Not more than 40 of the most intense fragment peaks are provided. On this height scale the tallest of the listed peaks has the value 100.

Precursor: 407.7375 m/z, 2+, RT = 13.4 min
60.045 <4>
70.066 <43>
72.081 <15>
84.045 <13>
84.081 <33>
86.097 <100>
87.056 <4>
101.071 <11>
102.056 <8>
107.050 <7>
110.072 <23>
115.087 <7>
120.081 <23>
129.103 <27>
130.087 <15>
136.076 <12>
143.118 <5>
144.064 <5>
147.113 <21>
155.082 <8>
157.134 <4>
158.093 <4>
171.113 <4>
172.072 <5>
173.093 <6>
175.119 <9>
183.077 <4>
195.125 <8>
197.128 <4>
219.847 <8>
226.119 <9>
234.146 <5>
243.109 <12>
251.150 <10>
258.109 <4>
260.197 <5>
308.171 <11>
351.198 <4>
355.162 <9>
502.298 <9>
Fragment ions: 147.11 [y1], 234.15 [y2], 351.20 [y6++], 129.10 [y1-H2O], 130.09 [y1-NH3], 355.16 [int(PQE)], 60.05 [immonium S], 70.07 [immonium P], 84.05 [immonium E-H2O], 84.08 [immonium K-NH3], 86.10 [immonium L/I], 101.07 [immonium Q], 102.06 [immonium E]
Peptide: LPQEISK
Chance of being right: 0.95
Modifications: none; Calculated mass: 813.4596 Da; Bonds covered: 3 of 6; Measured neutral mass: 813.460 Da; Residues the ladder does not order: P2-I5

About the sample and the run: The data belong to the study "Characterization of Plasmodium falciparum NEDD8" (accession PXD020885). Sample: Saccharomyces cerevisiae. Recorded for this sample: strain: BY4741; material: anti-HA immunoprecipitate of cell lysate; genotype: rub1 deletion expressing HA-tagged P. falciparum NEDD8; treatment: anti-HA immunoprecipitation; medium: YPD; extract: in-gel tryptic digest. Digestion was done with trypsin. Mass spectrometer Q Exactive HF, fragmentation HCD.